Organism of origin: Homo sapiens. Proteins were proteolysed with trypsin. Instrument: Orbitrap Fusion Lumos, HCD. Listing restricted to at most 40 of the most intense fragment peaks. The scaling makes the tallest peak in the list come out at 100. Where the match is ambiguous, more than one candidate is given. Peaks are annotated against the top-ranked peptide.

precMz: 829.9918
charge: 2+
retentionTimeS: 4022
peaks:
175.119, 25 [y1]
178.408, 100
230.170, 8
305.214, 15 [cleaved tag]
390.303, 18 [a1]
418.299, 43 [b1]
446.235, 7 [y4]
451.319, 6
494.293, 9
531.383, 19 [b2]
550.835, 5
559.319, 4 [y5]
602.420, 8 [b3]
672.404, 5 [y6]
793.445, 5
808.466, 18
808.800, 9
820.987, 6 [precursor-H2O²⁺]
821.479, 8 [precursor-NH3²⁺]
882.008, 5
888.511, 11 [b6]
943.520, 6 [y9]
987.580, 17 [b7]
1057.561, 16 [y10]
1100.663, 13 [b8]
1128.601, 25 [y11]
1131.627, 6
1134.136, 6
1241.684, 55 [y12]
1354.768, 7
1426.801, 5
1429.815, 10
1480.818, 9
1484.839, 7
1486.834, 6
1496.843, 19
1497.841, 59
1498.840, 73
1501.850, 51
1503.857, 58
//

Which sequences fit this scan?
[TMTpro]-ILANDGVLLAAER
Confidence: 99%